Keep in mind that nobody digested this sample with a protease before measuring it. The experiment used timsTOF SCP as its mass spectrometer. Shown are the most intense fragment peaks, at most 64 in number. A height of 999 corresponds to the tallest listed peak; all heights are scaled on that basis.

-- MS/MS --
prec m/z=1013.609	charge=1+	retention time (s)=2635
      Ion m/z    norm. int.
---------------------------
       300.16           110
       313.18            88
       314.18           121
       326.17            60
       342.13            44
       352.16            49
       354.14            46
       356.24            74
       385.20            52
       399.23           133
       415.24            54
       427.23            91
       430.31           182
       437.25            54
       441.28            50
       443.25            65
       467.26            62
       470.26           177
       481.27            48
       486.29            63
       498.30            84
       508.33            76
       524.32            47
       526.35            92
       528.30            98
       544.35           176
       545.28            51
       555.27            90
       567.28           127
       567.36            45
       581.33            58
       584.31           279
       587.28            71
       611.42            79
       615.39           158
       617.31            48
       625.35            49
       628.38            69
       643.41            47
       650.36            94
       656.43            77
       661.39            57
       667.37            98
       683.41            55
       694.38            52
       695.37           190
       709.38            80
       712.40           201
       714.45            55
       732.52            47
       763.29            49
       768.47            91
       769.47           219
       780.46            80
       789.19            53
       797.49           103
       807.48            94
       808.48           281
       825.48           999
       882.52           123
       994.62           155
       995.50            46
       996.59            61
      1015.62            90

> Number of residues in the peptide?
10 residues in total.

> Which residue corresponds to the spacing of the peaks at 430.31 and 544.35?
The gap is 114.04, which matches asparagine (N), residue mass 114.04.

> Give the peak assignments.
825.48 b8 | 808.48 b8-17 | 584.31 b6 | 712.40 b7 | 695.37 b7-17 | 430.31 y4 | 470.26 b5 | 544.35 y5 | 615.39 y6 | 399.23 b4 | 567.28 b6-17 | 882.52 b9 | 314.18 int(ANK) | 300.16 b3 | 797.49 a8 | 807.48 b8-18 | 356.24 int(NKI) | 996.59 p-17 | 714.45 y7 | 694.38 b7-18

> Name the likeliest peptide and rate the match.
ALDVANKIGI (99%)